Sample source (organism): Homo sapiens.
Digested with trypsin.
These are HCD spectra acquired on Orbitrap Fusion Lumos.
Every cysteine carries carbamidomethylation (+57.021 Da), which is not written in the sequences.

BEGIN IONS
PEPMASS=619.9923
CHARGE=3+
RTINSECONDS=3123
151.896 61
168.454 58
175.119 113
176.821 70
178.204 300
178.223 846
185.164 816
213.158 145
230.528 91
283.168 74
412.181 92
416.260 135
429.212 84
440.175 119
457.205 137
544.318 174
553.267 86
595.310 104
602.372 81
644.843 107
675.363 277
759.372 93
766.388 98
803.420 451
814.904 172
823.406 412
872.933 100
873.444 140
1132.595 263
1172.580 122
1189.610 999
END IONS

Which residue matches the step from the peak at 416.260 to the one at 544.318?
The peaks are 128.058 apart, matching glutamine (Q) with residue mass 128.059.

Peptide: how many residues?
Residues: 16.

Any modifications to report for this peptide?
Yes. Present: a diglycine remnant of ubiquitin on K10.

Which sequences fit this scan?
IVGADNVGSK[+114.0429]QMQQIR
Certainty: very high

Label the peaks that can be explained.
y1 = 175.12 | y3 = 416.26 | y4 = 544.32 | y5 = 675.36 | y6 = 803.42 | y8 = 1132.60 | y9 = 1189.61 | y9^2 = 595.31 | y10^2 = 644.84 | y12^2 = 759.37 | y14^2 = 823.41 | y15^2 = 872.93 | b2 = 213.16 | y9-NH3 = 1172.58 | y14-NH3^2 = 814.90 | b6-NH3 = 553.27 | a2 = 185.16

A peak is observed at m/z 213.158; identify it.
The annotation at m/z 213.158 is b2, which stands for the first 2 residues (IV), charge 1+.

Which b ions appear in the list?
b2.

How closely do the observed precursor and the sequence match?
The deviation from the calculated m/z of 619.9915 is +1.3 ppm.

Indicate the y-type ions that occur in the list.
y1, y3, y4, y5, y6, y8, y9, y10, y12, y14 and y15.